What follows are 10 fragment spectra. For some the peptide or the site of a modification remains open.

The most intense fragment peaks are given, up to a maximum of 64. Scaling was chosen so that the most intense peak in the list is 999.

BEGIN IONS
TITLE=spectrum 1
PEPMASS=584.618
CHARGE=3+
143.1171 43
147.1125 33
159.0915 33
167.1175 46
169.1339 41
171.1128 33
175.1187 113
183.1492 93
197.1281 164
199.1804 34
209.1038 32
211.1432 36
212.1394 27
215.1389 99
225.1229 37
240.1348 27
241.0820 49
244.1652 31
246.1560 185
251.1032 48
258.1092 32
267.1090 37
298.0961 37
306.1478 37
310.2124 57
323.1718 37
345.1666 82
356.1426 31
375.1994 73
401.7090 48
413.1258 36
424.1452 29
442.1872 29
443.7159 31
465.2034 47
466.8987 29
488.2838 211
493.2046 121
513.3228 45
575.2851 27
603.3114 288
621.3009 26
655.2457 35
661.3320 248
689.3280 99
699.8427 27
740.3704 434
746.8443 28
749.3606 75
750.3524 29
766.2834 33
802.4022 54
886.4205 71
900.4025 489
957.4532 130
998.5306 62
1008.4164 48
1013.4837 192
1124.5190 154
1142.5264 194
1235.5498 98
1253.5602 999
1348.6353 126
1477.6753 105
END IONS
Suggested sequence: KQELE(-h2o)EIC(cam)HDLEAR
P(correct): 0.50
Competing matches: KQELEE(-h2o)IC(cam)HDLEAR, 0.25; KQE(-h2o)LEEIC(cam)HDLEAR, 0.10
Identified fragments (first sequence): y1 (175.1187), LE(-h2o)-CO internal (197.1281), LE(-h2o) internal (225.1229), b2-NH3 (240.1348), E(-h2o)E internal (241.0820), y2 (246.1560), QE internal (258.1092), C(cam)H internal (298.0961), y3 (375.1994), C(cam)HD internal (413.1258), y7-NH3 2+ (442.1872), y4 (488.2838), y5 (603.3114), b11 2+ (689.3280), y6 (740.3704), y7 (900.4025), y8 (1013.4837), y9-H2O (1124.5190), y9 (1142.5264), y10-H2O (1235.5498), y10 (1253.5602), y11-H2O (1348.6353), y12-H2O (1477.6753)

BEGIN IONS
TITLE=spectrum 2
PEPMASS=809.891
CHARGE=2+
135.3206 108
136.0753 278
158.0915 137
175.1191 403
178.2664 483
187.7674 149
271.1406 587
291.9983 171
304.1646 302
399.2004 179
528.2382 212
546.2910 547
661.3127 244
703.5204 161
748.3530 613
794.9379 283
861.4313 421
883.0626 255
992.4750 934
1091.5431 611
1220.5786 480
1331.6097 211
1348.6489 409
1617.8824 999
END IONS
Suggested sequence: NK(fo)QEVMISDLEER
P(correct): 0.70
Competing matches: (fo)-NKQEVMISDLEER, 0.20
Identified fragments (first sequence): y1-NH3 (158.0915), y1 (175.1191), b2 (271.1406), y2 (304.1646), b3 (399.2004), b4 (528.2382), y4 (546.2910), y5 (661.3127), y6 (748.3530), y7 (861.4313), y8 (992.4750), y9 (1091.5431), y10 (1220.5786), y11-NH3 (1331.6097), y11 (1348.6489)

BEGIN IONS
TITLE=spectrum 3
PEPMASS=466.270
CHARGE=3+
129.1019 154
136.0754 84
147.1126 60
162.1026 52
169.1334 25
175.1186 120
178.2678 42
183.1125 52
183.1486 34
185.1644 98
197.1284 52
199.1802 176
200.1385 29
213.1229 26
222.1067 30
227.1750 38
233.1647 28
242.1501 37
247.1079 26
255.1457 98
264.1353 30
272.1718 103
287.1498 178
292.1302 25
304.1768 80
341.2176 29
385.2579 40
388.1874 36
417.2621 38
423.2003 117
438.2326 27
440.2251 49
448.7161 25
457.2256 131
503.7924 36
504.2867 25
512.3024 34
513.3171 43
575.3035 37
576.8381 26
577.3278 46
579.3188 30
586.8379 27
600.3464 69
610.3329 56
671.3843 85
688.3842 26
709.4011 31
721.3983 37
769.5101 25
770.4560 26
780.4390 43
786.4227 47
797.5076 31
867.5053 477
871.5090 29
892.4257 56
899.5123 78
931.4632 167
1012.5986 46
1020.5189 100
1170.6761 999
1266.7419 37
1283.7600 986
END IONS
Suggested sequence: VIQYLAVVAS(-h2o)SHK
P(correct): 0.15
Competing matches: VIQYLAVVASS(-h2o)HK, 0.15
Identified fragments (first sequence): y1-H2O (129.1019), imm Y (136.0754), y1 (147.1126), a2 (185.1644), b3 (341.2176), y4-NH3 (423.2003), y4 (440.2251), b4 (504.2867), b5-NH3 (600.3464), y6 (610.3329), b6-NH3 (671.3843), y7 (709.4011), b7-NH3 (770.4560), y8 (780.4390)

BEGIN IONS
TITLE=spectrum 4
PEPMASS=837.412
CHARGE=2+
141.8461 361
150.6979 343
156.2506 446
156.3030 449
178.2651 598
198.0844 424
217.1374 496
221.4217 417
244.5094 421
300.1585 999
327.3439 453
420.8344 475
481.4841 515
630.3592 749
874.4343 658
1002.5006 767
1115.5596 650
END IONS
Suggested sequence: ADLMQLQEDLAAAER
P(correct): 0.90
Identified fragments: b3 (300.1585), y6 (630.3592), y8 (874.4343), y9 (1002.5006), y10 (1115.5596)

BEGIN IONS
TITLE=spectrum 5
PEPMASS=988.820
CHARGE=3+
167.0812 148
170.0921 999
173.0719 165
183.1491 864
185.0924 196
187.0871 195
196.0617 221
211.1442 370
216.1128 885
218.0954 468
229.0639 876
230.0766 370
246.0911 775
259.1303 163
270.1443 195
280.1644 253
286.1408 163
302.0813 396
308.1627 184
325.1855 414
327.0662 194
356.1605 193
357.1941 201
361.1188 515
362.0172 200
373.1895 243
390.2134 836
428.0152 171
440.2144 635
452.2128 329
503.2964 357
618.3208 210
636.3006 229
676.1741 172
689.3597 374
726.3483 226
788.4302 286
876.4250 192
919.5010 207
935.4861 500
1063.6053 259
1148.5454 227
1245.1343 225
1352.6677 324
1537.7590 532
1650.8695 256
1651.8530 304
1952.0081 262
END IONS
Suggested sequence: not identified

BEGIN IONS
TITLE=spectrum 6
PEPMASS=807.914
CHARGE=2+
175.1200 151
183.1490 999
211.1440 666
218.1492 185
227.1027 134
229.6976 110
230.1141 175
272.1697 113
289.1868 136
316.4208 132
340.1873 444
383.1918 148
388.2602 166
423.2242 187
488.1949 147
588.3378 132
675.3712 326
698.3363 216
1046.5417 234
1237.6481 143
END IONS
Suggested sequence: (+26)-LAETQEEISAEVAAK
P(correct): 0.90
Identified fragments: a2 (183.1490), b2 (211.1440), y2 (218.1492), TQ internal (230.1141), y3 (289.1868), b3 (340.1873), y4 (388.2602), b4-H2O (423.2242), y6 (588.3378), y7 (675.3712), b6 (698.3363), y10 (1046.5417)

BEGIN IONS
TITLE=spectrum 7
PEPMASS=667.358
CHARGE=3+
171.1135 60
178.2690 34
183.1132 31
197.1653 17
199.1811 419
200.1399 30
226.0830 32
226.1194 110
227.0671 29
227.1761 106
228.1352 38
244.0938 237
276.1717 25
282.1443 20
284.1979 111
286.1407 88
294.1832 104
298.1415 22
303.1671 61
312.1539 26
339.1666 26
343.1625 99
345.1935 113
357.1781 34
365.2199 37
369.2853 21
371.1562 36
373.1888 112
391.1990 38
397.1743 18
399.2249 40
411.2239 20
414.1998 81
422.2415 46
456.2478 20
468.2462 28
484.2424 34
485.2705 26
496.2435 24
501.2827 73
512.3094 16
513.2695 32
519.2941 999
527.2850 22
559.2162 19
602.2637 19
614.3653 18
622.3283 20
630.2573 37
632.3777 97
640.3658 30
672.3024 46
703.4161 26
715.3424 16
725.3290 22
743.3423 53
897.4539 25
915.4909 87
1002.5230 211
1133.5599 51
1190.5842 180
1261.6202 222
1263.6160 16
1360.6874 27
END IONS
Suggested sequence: IIGLDQVAGMSET(-h2o)ALPGAFK
P(correct): 0.40
Competing matches: IIGLDQVAGMSE(-h2o)TALPGAFK, 0.30; IIGLDQVAGMS(-h2o)ETALPGAFK, 0.20
Identified fragments (first sequence): IG internal (171.1135), y3 2+ (183.1132), a2 (199.1811), QV-CO internal (200.1399), PGA internal (226.1194), b2 (227.1761), QV internal (228.1352), DQ internal (244.0938), y2-H2O (276.1717), b3 (284.1979), GLD internal (286.1407), y2 (294.1832), DQV internal (343.1625), LDQ internal (357.1781), y3 (365.2199), SET(-h2o)A internal (371.1562), PGAF internal (373.1888), IGLD internal (399.2249), GLDQ internal (414.1998), y4 (422.2415), LDQV internal (456.2478), b5 (512.3094), y5 (519.2941), y6 (632.3777), b6 (640.3658), y7 (703.4161), y9 (915.4909), y10 (1002.5230), y11 (1133.5599), y12 (1190.5842), y13 (1261.6202), y14 (1360.6874)

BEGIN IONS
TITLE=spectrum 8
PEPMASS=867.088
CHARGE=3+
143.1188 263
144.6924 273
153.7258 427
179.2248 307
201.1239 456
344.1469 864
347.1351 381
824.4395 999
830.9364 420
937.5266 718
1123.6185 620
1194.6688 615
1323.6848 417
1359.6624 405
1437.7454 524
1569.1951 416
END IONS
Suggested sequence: VEDMAELTC(cam)LNEASVLHNLK(fo)ER
P(correct): 0.40
Identified fragments: a2 (201.1239), b3 (344.1469), y6 (824.4395), y7 (937.5266), y9 (1123.6185), y10 (1194.6688), y11 (1323.6848), y12 (1437.7454)

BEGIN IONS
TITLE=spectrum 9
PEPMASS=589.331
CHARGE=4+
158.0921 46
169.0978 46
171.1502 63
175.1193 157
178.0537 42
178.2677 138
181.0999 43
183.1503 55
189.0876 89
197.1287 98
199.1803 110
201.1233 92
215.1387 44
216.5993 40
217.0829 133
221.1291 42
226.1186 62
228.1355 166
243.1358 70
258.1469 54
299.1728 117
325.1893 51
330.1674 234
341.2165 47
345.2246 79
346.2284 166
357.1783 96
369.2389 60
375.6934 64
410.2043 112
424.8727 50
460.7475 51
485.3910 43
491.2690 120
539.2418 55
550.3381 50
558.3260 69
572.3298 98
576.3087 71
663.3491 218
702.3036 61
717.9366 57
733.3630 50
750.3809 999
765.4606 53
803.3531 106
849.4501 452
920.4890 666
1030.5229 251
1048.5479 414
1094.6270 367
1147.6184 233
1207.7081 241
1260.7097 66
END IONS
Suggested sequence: KKPAGPSVSELIVQAVSSSK(cam)ER
P(correct): 0.65
Competing matches: KKPAGPSVSELIVQAVSSSKE(cam)R, 0.10
Identified fragments (first sequence): y1-NH3 (158.0921), PA internal (169.0978), y1 (175.1193), SE-CO internal (189.0876), EL-CO internal (215.1387), SE internal (217.0829), PAG internal (226.1186), VQ internal (228.1355), EL internal (243.1358), AVS internal (258.1469), VQA internal (299.1728), b7-NH3 2+ (325.1893), SEL internal (330.1674), y6 2+ (375.6934), PAGPS internal (410.2043), y8 2+ (460.7475), y4 (576.3087), y5 (663.3491), y6-NH3 (733.3630), y6 (750.3809), b8 (765.4606), y7 (849.4501), y8 (920.4890), y9 (1048.5479), b11 (1094.6270), y10 (1147.6184), b12 (1207.7081), y11 (1260.7097)

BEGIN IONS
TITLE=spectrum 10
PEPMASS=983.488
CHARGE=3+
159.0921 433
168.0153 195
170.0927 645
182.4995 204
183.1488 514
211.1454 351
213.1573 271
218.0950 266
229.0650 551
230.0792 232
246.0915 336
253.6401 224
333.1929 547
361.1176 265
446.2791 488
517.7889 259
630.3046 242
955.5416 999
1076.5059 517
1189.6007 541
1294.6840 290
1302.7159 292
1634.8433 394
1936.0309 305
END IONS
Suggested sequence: NMDPLNDNVAALLHQ(-nh3)STDRLTAEIWK
P(correct): 0.20
Competing matches: NMDPLN(-nh3)DNVAALLHQSTDRLTAEIWK, 0.10; NMDPLNDN(-nh3)VAALLHQSTDRLTAEIWK, 0.10
Identified fragments (first sequence): imm W (159.0921), PL-CO internal (183.1488), PL internal (211.1454), a2 (218.0950), b2-NH3 (229.0650), ND internal (230.0792), b2 (246.0915), y2 (333.1929), b3 (361.1176), y3 (446.2791), y21 2+ (1189.6007), y23 2+ (1294.6840), y17 (1936.0309)

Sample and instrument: The study's record names Homo sapiens and Mus musculus. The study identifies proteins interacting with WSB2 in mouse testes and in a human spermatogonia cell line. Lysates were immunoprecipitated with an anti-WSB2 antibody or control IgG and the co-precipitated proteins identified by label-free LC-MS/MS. Recorded for this sample: material: testis lysate; treatment: control IgG pull-down. Proteins were proteolysed with trypsin. The peptides were measured on Orbitrap Fusion Lumos. Fragment peaks have been charge-reduced to 1+ wherever their charge could be determined.